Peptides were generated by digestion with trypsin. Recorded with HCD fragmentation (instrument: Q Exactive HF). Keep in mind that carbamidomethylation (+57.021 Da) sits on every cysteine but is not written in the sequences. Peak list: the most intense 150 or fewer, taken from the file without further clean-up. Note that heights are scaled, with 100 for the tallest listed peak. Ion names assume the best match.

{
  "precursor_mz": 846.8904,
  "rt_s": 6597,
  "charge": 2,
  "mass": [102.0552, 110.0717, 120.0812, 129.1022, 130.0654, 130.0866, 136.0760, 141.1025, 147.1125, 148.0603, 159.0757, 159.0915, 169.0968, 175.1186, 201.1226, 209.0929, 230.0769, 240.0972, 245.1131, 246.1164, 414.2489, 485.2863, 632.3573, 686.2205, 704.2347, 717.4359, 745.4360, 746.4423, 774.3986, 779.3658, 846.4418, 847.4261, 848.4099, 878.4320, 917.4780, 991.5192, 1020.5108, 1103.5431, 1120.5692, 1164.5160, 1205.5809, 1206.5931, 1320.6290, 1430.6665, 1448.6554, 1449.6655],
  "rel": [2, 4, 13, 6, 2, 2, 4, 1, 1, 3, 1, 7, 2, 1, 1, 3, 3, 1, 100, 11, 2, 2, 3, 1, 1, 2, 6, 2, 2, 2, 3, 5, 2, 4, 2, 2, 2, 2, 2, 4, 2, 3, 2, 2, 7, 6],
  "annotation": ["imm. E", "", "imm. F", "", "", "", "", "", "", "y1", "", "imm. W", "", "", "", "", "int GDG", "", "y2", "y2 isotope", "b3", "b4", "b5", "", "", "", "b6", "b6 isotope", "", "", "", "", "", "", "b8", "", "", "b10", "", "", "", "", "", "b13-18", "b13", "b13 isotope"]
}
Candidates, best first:
* KVWAFLGDGETDEPE [very high]
Calculated monoisotopic mass: 1691.7679 Da
Bonds covered: 8 of 14
Observed mass: 1691.766 Da
Specificity: one end was not made by the enzyme
Order not fixed by the main ion series: K1-W3, G7-D8, G9-E10, T11-E13